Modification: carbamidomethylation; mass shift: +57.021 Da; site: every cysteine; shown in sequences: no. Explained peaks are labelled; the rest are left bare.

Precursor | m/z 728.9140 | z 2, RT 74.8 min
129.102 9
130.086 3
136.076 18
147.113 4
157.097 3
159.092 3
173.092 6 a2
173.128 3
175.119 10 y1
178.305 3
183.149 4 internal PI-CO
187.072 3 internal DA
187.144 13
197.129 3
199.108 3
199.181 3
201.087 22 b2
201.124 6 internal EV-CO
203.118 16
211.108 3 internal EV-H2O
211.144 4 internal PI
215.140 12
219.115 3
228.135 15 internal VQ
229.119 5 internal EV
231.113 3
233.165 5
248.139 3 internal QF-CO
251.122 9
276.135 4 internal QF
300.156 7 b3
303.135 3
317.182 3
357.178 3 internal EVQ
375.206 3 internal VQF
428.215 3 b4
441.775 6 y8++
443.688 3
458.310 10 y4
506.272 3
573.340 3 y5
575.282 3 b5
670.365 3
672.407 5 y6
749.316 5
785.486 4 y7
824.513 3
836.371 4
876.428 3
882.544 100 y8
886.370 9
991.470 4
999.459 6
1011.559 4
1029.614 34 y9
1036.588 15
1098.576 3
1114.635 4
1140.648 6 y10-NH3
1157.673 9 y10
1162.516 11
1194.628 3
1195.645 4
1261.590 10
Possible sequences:
#1 AEVQFPIVDALVR (very high)
PTMs: none
Elemental formula: C67H109N17O19

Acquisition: Recorded for this sample: organism: Diploria labyrinthiformis; material: coral nubbin (tissue with skeleton). The peptides come from proteins digested with trypsin. Which instrument? Orbitrap Fusion Lumos.